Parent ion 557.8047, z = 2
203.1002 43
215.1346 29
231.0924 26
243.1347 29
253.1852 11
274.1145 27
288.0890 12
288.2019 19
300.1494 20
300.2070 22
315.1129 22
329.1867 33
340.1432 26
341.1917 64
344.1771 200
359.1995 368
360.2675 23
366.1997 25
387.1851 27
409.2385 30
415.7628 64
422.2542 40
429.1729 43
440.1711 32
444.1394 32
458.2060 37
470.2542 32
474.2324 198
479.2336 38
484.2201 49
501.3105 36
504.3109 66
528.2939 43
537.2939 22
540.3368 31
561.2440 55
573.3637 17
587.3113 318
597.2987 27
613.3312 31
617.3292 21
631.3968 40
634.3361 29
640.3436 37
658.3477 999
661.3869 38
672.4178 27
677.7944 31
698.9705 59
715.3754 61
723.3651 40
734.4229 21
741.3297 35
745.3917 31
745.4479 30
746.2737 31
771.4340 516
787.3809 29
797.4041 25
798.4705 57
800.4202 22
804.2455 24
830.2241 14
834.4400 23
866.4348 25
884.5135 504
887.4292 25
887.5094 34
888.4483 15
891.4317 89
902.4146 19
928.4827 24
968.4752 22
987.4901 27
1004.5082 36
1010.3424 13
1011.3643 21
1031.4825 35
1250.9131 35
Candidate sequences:
1. TELLALDPSR (confident)
Mods: none | Molecular formula: C48H83N13O17 | Precursor mass error: -7.3 ppm | Bond coverage: 6 of 9 | Residues the ladder does not order: T1-E2, P8-R10
Interpreted peaks:
mz,ion
203.1002,a2
231.0924,b2
243.1347,int. EL
341.1917,y3-18
344.1771,b3
359.1995,y3
474.2324,y4
528.2939,b5
587.3113,y5
640.3436,y6-18
658.3477,y6
771.4340,y7
884.5135,y8

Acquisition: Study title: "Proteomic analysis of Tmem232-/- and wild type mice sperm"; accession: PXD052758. Taxon: Mus musculus. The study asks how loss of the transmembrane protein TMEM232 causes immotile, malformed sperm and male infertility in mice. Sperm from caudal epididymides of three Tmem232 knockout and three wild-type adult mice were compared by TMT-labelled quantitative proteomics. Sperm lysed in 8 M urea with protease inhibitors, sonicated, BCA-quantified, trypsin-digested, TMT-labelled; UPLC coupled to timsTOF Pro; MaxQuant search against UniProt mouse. Sample details: material: sperm from caudal epididymis; time: 8 weeks old; multiplexed genotypes: Tmem232 knockout and wild type. Proteolysis was carried out with trypsin. Recorded on timsTOF Pro. Where isotope peaks gave a fragment's charge, it was converted to its singly charged m/z.